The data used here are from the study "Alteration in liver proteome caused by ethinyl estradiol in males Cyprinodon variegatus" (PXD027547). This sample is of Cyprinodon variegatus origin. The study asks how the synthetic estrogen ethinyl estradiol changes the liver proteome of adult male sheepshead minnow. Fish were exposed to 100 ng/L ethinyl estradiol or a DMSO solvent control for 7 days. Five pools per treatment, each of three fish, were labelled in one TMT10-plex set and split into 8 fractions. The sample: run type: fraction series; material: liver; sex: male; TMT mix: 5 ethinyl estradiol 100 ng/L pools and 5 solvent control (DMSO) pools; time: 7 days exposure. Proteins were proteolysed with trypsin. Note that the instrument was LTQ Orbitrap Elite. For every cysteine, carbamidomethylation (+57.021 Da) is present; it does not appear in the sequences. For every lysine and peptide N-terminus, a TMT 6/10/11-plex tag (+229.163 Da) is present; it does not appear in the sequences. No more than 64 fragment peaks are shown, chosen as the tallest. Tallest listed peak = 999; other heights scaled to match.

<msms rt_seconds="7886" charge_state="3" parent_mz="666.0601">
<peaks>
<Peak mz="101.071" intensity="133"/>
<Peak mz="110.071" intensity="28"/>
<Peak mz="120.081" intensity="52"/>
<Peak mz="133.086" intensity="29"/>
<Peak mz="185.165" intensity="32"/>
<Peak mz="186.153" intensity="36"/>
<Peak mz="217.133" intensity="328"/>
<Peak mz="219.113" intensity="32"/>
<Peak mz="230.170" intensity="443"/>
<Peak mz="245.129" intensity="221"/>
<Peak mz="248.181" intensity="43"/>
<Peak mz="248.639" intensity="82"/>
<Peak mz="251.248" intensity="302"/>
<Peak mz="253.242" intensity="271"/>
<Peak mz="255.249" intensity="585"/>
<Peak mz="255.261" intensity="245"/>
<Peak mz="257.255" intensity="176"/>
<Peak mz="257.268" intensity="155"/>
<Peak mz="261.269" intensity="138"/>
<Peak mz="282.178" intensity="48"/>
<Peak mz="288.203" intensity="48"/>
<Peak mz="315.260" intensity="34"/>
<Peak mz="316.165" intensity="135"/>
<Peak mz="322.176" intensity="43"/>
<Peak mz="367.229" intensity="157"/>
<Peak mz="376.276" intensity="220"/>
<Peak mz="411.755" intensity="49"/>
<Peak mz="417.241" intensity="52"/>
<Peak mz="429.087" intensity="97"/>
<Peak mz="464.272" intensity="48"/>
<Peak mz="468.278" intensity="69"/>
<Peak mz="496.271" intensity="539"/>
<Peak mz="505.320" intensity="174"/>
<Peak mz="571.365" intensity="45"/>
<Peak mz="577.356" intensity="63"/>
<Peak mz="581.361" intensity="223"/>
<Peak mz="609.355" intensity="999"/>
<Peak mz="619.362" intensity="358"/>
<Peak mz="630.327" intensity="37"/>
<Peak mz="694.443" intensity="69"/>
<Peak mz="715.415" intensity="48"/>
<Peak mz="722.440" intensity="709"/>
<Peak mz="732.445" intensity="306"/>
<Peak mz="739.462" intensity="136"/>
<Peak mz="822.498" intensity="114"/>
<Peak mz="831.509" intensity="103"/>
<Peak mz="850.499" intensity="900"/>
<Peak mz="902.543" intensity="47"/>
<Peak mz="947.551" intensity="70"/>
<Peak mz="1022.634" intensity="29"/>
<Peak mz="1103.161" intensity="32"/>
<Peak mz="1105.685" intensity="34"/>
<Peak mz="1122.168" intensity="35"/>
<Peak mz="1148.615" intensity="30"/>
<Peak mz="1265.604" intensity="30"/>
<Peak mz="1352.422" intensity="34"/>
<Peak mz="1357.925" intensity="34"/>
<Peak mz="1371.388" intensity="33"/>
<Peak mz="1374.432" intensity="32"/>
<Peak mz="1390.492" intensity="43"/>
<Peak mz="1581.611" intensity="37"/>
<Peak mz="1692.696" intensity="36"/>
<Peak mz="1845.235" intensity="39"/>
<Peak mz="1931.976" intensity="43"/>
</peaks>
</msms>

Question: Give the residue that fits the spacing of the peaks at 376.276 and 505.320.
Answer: The gap equals 129.044 and corresponds to glutamate (E), which has a residue mass of 129.043.

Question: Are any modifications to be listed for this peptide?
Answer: No, none.

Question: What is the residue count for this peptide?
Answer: The peptide is 13 residues long.

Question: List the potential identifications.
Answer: HELLQPFAVLNEK (firm)

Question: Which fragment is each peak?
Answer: 609.355 b3; 850.499 b5; 722.440 b4; 496.271 b2; 230.170 whole tag; 619.362 y3; 217.133 PF-CO internal; 732.445 y4; 581.361 a3; 245.129 PF internal; 376.276 y1; 505.320 y2; 367.229 b1; 316.165 PFA internal; 101.071 imm Q; 822.498 a5; 831.509 y5; 248.639 b2++; 947.551 b6; 468.278 a2; 694.443 a4; 417.241 b5-NH3++; 120.081 imm F; 715.415 y4-NH3; 902.543 y6; 219.113 FA internal; 110.071 imm H

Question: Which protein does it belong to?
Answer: Proliferation-associated 2G4, b (A0A3Q2CZB4), residues 299 to 311.

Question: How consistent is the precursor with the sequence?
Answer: Referenced to the computed m/z of 666.0592, the error is +1.3 ppm.

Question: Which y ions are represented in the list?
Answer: y1, y2, y3, y4, y5 and y6.